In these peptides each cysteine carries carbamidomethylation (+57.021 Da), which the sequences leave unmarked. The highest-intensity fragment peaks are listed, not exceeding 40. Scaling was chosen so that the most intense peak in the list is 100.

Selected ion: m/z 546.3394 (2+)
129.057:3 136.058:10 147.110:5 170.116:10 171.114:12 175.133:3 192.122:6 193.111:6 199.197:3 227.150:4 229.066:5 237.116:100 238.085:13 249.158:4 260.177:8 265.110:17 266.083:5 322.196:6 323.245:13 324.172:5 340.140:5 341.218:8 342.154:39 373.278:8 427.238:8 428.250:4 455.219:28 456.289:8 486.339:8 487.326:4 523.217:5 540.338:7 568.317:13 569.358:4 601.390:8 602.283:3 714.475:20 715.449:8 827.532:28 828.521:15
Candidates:
1. TYLLDILLK (0.99)
Formula: C53H90N10O14; Theoretical neutral mass: 1090.6638 Da; Share of listed intensity explained: 39%; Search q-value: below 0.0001; Protein: Type III restriction enzyme, res subunit (Tery_2422, Q112D5); Location: 213-221; Protein's organism: Trichodesmium erythraeum; Neutral mass: 1090.664 Da
Fragment ions: 147.110 y1+, 373.278 y3+, 601.390 y5+, 714.475 y6+, 827.532 y7+, 265.110 b2+, 237.116 a2+

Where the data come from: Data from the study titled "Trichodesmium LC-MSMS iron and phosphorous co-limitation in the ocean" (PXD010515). Species of origin: Trichodesmium erythraeum IMS101. Recorded for this sample: strain: IMS101. Enzyme: trypsin. Mass spectrometer: Orbitrap Fusion.